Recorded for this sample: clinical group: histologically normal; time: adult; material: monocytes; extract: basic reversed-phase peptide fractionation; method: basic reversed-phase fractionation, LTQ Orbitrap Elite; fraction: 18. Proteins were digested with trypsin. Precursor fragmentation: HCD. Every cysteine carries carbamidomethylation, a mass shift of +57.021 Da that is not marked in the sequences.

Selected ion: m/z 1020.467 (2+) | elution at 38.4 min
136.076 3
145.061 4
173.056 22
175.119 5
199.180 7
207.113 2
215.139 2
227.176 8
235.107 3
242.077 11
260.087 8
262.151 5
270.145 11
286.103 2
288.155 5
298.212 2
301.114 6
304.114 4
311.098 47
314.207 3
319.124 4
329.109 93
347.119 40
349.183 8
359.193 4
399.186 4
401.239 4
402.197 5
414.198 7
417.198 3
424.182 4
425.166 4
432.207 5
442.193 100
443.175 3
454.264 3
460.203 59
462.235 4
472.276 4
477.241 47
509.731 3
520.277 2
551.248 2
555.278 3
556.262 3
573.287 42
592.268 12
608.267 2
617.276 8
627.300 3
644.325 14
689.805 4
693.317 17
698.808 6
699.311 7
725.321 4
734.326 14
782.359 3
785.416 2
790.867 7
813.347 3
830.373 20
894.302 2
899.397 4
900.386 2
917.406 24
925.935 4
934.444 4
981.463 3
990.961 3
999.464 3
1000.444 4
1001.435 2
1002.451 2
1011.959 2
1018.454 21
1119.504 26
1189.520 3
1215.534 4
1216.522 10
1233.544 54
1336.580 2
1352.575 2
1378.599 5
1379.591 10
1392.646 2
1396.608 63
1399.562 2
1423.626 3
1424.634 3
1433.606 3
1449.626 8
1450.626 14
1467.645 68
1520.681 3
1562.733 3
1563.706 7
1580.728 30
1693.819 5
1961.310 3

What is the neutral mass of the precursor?
Neutral mass = 2 × (m/z − 1.00728) = 2038.919 Da.

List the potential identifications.
[+43.0058]-ESSLLAYNTTSHTDQSSR (near certain)

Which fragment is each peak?
175.12 is y1; 262.15 is y2; 349.18 is y3; 477.24 is y4; 592.27 is y5; 693.32 is y6; 830.37 is y7; 917.41 is y8; 1018.45 is y9; 509.73 is y9^2; 1119.50 is y10; 1233.54 is y11; 617.28 is y11^2; 1396.61 is y12; 698.81 is y12^2; 1467.65 is y13; 734.33 is y13^2; 1580.73 is y14; 790.87 is y14^2; 1693.82 is y15; 934.44 is y17^2; 173.06 is b1; 260.09 is b2; 347.12 is b3; 460.20 is b4; 573.29 is b5; 644.33 is b6; 813.35 is y7-17; 899.40 is y8-18; 900.39 is y8-17; 1000.44 is y9-18; 1001.44 is y9-17; 551.25 is y10-18^2; 1215.53 is y11-18; 1216.52 is y11-17; 608.27 is y11-18^2; 1378.60 is y12-18; 1379.59 is y12-17; 689.81 is y12-18^2; 1449.63 is y13-18; 1450.63 is y13-17; 725.32 is y13-18^2; 925.94 is y17-17^2; 242.08 is b2-18; 329.11 is b3-18; 442.19 is b4-18; 555.28 is b5-18; 145.06 is a1; 319.12 is a3; 432.21 is a4; 1011.96 is prec-17^2; 199.18 is int. LL-28; 207.11 is int. AY-28; 227.18 is int. LL; 235.11 is int. AY; 270.15 is int. SSL-18; 288.16 is int. SSL; 298.21 is int. LLA; 314.21 is int. SLL; 401.24 is int. SSLL; 462.24 is int. LAYN; 136.08 is immonium Y; 699.31 is y12^2 iso1

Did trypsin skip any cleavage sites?
Count: 0.

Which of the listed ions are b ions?
b1, b2, b3, b4, b5 and b6.

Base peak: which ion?
m/z 442.193, ion b4-18, the first 4 residues (ESSL), charge 1+ after loss of water.

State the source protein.
Friend leukemia integration 1 transcription factor (FLI1, Q01543), residues 196 to 213.